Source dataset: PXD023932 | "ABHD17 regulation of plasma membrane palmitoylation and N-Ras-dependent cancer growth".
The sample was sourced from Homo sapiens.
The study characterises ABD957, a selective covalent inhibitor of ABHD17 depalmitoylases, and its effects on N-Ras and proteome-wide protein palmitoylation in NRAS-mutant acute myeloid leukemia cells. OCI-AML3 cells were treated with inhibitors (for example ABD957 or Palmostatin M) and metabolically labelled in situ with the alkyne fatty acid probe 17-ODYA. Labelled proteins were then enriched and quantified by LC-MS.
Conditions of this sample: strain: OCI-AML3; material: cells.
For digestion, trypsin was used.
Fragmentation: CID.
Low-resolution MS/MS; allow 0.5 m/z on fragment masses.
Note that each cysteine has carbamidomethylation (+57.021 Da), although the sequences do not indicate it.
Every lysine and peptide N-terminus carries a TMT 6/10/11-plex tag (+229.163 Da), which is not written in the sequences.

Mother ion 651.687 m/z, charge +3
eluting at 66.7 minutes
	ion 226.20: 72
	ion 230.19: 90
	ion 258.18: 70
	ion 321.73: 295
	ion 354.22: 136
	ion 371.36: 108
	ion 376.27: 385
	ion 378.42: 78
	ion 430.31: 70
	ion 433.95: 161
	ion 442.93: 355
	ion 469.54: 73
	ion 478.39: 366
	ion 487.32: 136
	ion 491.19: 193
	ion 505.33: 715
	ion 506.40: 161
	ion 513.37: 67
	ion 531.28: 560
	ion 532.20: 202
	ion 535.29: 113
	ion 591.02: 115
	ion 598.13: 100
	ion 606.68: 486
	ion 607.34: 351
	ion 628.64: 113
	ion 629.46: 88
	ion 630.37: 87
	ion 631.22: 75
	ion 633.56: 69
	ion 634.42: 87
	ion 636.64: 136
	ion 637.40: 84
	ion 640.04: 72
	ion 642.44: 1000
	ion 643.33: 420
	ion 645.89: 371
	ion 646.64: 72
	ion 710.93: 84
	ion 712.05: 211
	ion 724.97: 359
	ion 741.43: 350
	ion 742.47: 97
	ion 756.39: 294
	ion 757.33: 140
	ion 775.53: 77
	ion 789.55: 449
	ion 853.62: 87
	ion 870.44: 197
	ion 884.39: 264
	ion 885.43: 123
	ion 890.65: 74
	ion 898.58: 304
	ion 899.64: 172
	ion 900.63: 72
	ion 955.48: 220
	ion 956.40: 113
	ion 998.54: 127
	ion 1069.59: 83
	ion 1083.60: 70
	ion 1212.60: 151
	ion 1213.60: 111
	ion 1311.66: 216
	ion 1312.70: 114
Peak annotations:
376.27: y1
505.33: y2
642.44: y3
321.73: y3++
741.43: y4
371.36: y4++
870.44: y5
998.54: y6
1069.59: y7
535.29: y7++
712.05: y10++
430.31: b2
531.28: b3
756.39: b5
884.39: b6
442.93: b6++
955.48: b7
478.39: b7++
1083.60: b8
1212.60: b9
606.68: b9++
1311.66: b10
724.97: b11++
789.55: b12++
487.32: y2-H2O
513.37: b3-H2O
433.95: b6-H2O++
645.89: p-H2O+++
506.40: y2 isotope
532.20: b3 isotope
643.33: y3 isotope
742.47: y4 isotope
757.33: b5 isotope
885.43: b6 isotope
956.40: b7 isotope
1213.60: b9 isotope
1312.70: b10 isotope
Best hit: T[Formyl]ATPQQAQEVHEK
Confidence: likely, 70%
Next best: TAT[Formyl]PQQAQEVHEK (unlikely, 20%)
Protein match: Triosephosphate isomerase (TPI1, P60174); Position in protein: 176-188; Organism: Homo sapiens